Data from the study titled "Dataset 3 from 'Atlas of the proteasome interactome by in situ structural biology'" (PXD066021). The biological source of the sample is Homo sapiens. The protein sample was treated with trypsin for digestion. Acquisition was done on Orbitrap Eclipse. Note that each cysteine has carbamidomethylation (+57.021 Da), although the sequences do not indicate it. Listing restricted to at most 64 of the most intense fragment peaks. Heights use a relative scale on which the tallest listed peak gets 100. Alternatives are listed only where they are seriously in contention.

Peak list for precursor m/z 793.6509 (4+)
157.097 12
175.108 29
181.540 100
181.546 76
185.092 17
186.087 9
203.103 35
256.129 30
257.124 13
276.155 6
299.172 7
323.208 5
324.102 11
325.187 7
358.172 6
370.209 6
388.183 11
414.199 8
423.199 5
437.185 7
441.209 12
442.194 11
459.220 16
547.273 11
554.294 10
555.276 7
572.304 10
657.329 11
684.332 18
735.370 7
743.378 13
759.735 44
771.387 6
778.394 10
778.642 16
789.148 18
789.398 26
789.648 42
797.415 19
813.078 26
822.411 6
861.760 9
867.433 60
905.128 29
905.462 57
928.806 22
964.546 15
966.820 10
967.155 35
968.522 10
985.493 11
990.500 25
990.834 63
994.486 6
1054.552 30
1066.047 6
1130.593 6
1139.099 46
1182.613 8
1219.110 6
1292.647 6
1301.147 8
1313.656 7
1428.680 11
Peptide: TTANAIYCPPKLQATLDMQSGIIHAAEEK [99%]
Mods: only the fixed ones
Mass error: +0.1 ppm
Explained intensity: 71%
Protein's organism: Homo sapiens
Precursor neutral mass: 3170.574 Da
Residues whose order the peaks leave open: P9-T15, S20-I22, A25-E27, E28-K29
Marked peaks:
157.097 12 none
175.108 29 a2
181.540 100 none
181.546 76 none
185.092 17 b2-H2O
186.087 9 int(AN)
203.103 35 b2
256.129 30 b3-H2O
257.124 13 int(ANA)
276.155 6 y2
299.172 7 int(NAI)
323.208 5 int(PPK)
324.102 11 int(YC)
325.187 7 none
358.172 6 int(TANA)
370.209 6 int(ANAI)
388.183 11 b4
414.199 8 none
423.199 5 none
437.185 7 int(IYC)
441.209 12 b5-H2O
442.194 11 b5-NH3
459.220 16 b5
547.273 11 y5
554.294 10 b6-H2O
555.276 7 b6-NH3
572.304 10 b6
657.329 11 y12++
684.332 18 y6
735.370 7 b7
743.378 13 none
759.735 44 y21+++
771.387 6 y14++
778.394 10 none
778.642 16 none
789.148 18 precursor-H2O++++
789.398 26 precursor-NH3++++
789.648 42 precursor-NH3++++ 13C
797.415 19 y7
813.078 26 y22+++
822.411 6 none
861.760 9 none
867.433 60 y23+++
905.128 29 y24+++
905.462 57 y24+++ 13C
928.806 22 y25+++
964.546 15 none
966.820 10 y26+++
967.155 35 none
968.522 10 none
985.493 11 none
990.500 25 y27+++
990.834 63 y27+++ 13C
994.486 6 none
1054.552 30 y10
1066.047 6 none
1130.593 6 y21-NH3++
1139.099 46 y21++
1182.613 8 y11
1219.110 6 y22++
1292.647 6 none
1301.147 8 none
1313.656 7 y12
1428.680 11 y13